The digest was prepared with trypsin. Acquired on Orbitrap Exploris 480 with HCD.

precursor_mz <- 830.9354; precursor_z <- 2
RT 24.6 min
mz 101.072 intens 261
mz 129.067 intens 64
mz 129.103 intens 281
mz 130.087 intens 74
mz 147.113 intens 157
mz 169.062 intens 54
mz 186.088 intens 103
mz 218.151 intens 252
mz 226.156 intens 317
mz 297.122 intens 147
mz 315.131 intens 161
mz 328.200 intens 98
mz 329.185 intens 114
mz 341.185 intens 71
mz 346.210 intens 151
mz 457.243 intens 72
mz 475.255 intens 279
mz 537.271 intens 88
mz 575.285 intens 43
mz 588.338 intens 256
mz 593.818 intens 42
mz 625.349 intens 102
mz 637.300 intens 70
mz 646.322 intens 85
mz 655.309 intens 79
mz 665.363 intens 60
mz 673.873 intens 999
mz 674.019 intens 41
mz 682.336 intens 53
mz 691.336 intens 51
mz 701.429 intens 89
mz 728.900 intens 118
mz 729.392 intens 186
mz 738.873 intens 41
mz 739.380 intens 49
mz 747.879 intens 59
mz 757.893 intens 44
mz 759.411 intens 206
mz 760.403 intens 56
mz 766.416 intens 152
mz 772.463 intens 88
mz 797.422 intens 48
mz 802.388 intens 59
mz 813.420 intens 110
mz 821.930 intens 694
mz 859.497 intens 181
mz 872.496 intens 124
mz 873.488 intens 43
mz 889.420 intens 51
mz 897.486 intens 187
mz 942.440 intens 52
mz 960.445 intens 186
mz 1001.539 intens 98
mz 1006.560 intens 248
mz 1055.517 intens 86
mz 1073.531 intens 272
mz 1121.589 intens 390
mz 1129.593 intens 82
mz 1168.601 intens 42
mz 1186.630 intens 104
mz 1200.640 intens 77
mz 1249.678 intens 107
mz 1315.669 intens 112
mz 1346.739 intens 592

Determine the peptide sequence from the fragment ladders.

The neutral mass is 1659.856 Da for the 2+ precursor at m/z 830.9354.

Reading from the C-terminal end, the y series starts at water plus a proton (19.018):
y1 147.113: +128.095 = K
y2 218.151: +71.038 = A
y3 346.210: +128.059 = Q
y4 475.255: +129.045 = E
y5 588.338: +113.083 = L/I
y6 701.429: +113.091 = L/I
y7 772.463: +71.034 = A
y8 859.497: +87.034 = S
y9 1006.560: +147.063 = F
y10 1121.589: +115.029 = D
y11 1249.678: +128.089 = K
y12 1346.739: +97.061 = P
Difference between MH+ and the last y ion: 314.12 = maybe Q + W; order not shown

The b series goes from the N-terminus, and its starting value is a proton (1.007):
b? 315.131: +314.124 = maybe Q + W; order not shown
b? 655.309: +340.178 = a gap (residues unknown)
b? 802.388: +147.079 = F
b? 889.420: +87.032 = S
b? 960.445: +71.025 = A
b? 1073.531: +113.086 = L/I
b? 1186.630: +113.099 = L/I
b? 1315.669: +129.039 = E
Final b -> MH+ less water: 327.18 = a gap (residues unknown)

Partial sequence: [gap 314.124]PKDFSALLEQAK. L stands for leucine or isoleucine, which have the same mass.

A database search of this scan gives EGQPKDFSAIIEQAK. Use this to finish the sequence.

The gap of 314.124 is EGQ, calculated 314.123.
Peptide mass: 1659.847 Da (calculated).

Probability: 0.99
Interpreted peaks: Q immonium 101.072, y1-H2O 129.103, y1-NH3 130.087, y1 147.113, b2-H2O 169.062, internal-GQ 186.088, y2 218.151, internal-PK 226.156, b3-H2O 297.122, b3 315.131, y3-H2O 328.200, y3-NH3 329.185, internal-PKD 341.185, y3 346.210, y4-H2O 457.243, y4 475.255, b10 2+ 537.271, internal-PKDFS 575.285, y5 588.338, b11 2+ 593.818, y11 2+ 625.349, b6-H2O 637.300, internal-PKDFSA 646.322, b6 655.309, y12-NH3 2+ 665.363, y12 2+ 673.873, y6 701.429, y13-H2O 2+ 728.900, y13-NH3 2+ 729.392, b14 2+ 757.893, y14 2+ 766.416, y7 772.463, b7 802.388, p-H2O 2+ 821.930, y8 859.497, b8 889.420, b9-H2O 942.440, b9 960.445, y9 1006.560, b10-H2O 1055.517, b10 1073.531, y10 1121.589, b11-H2O 1168.601, b11 1186.630, y11 1249.678, b12 1315.669, y12 1346.739